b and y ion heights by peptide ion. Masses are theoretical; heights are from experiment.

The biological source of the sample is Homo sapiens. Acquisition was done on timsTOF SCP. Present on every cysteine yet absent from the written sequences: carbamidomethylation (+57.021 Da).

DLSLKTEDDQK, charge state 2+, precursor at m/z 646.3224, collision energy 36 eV
229.12 [0.16] = b_2 / 275.17 [0.64] = y_2 / 390.20 [0.58] = y_3 / 557.33 [0.99] = b_5 / 634.27 [0.62] = y_5 / 658.38 [0.47] = b_6 /
735.32 [1.00] = y_6 / 863.41 [0.68] = y_7 / 976.49 [0.55] = y_8 / 1017.47 [0.63] = b_9 / 1063.53 [0.62] = y_9

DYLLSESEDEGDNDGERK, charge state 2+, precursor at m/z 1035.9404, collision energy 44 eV
303.21 [0.47] = y_2 / 392.18 [0.52] = b_3 / 432.26 [0.36] = y_3 / 489.28 [0.22] = y_4 / 505.27 [1.00] = b_4 / 592.30 [0.23] = b_5 /
604.30 [0.64] = y_5 / 833.37 [0.30] = y_7 / 890.40 [0.39] = y_8 / 1019.44 [0.18] = y_9

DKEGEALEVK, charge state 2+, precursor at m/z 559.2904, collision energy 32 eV
244.13 [0.77] = b_2 / 246.18 [0.49] = y_2 / 373.17 [1.00] = b_3 / 375.22 [0.34] = y_3 / 488.31 [0.61] = y_4 / 559.24 [0.22] = b_5 /
559.34 [0.25] = y_5 / 630.27 [0.16] = b_6 / 743.36 [0.58] = b_7 / 745.41 [0.15] = y_7 / 872.40 [0.42] = b_8 / 874.45 [0.48] = y_8

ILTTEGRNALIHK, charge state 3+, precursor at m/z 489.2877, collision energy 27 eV
227.18 [0.39] = b_2 / 284.17 [0.53] = y_2 / 397.26 [0.46] = y_3 / 454.77 [0.40] = y_8++ / 478.76 [0.59] = b_9++ / 510.34 [0.10] = y_4 /
519.30 [0.46] = y_9++ / 558.31 [0.44] = b_5 / 569.82 [0.50] = y_10++ / 620.34 [0.97] = y_11++ / 660.38 [0.40] = b_12++ / 676.89 [1.00] = y_12++ /
695.42 [0.20] = y_6 / 956.52 [0.24] = b_9 / 1037.59 [0.31] = y_9 / 1069.60 [0.35] = b_10 / 1239.68 [0.20] = y_11